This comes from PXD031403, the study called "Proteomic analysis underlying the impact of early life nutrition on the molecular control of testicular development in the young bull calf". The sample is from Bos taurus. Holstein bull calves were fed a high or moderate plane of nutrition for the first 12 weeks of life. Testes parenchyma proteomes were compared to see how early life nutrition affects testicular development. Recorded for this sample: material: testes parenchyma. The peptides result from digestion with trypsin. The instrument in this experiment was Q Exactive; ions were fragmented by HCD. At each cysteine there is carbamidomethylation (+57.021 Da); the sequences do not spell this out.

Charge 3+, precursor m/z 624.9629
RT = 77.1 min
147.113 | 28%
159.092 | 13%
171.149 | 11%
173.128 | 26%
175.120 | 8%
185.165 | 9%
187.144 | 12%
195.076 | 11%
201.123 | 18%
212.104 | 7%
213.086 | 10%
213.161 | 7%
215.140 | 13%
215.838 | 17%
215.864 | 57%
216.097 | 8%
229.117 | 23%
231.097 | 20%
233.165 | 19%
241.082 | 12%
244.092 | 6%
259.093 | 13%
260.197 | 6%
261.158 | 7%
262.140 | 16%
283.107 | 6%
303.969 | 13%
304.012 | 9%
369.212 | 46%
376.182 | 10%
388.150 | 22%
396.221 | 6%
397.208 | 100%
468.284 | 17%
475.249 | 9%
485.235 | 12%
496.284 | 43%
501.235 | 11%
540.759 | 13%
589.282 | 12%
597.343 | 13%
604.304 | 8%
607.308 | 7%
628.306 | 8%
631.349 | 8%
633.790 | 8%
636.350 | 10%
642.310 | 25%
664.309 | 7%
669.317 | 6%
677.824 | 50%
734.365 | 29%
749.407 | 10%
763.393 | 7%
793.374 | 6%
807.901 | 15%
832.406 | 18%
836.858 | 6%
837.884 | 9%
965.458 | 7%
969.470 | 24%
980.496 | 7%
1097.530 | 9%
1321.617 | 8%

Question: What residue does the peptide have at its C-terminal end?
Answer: Residue: lysine (K).

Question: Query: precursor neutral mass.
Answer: Applying (m/z − 1.00728) × 3 yields 1871.867 Da.

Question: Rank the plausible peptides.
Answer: EEFLAWQHDLEVNDK
Assignment confidence: 0.99
Not ruled out: none found

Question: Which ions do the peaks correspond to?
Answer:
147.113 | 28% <y1>
159.092 | 13% <imm. W>
171.149 | 11% <unassigned>
173.128 | 26% <unassigned>
175.120 | 8% <unassigned>
185.165 | 9% <unassigned>
187.144 | 12% <unassigned>
195.076 | 11% <unassigned>
201.123 | 18% <unassigned>
212.104 | 7% <unassigned>
213.086 | 10% <unassigned>
213.161 | 7% <unassigned>
215.140 | 13% <unassigned>
215.838 | 17% <unassigned>
215.864 | 57% <unassigned>
216.097 | 8% <unassigned>
229.117 | 23% <unassigned>
231.097 | 20% <a2>
233.165 | 19% <unassigned>
241.082 | 12% <b2-H2O>
244.092 | 6% <unassigned>
259.093 | 13% <b2>
260.197 | 6% <unassigned>
261.158 | 7% <unassigned>
262.140 | 16% <y2>
283.107 | 6% <unassigned>
303.969 | 13% <unassigned>
304.012 | 9% <unassigned>
369.212 | 46% <unassigned>
376.182 | 10% <y3>
388.150 | 22% <b3-H2O>
396.221 | 6% <unassigned>
397.208 | 100% <unassigned>
468.284 | 17% <unassigned>
475.249 | 9% <y4>
485.235 | 12% <y8²⁺>
496.284 | 43% <unassigned>
501.235 | 11% <b4-H2O>
540.759 | 13% <y9-NH3²⁺>
589.282 | 12% <unassigned>
597.343 | 13% <unassigned>
604.304 | 8% <y5>
607.308 | 7% <unassigned>
628.306 | 8% <unassigned>
631.349 | 8% <unassigned>
633.790 | 8% <y10-NH3²⁺>
636.350 | 10% <unassigned>
642.310 | 25% <y10²⁺>
664.309 | 7% <unassigned>
669.317 | 6% <y11-NH3²⁺>
677.824 | 50% <y11²⁺>
734.365 | 29% <y12²⁺>
749.407 | 10% <unassigned>
763.393 | 7% <unassigned>
793.374 | 6% <unassigned>
807.901 | 15% <y13²⁺>
832.406 | 18% <y7>
836.858 | 6% <unassigned>
837.884 | 9% <unassigned>
965.458 | 7% <unassigned>
969.470 | 24% <y8>
980.496 | 7% <unassigned>
1097.530 | 9% <y9>
1321.617 | 8% <unassigned>

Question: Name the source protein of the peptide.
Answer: 5'-AMP-activated protein kinase subunit beta-1 (PRKAB1, Q5BIS9), residues 58 to 72.

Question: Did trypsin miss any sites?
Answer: No.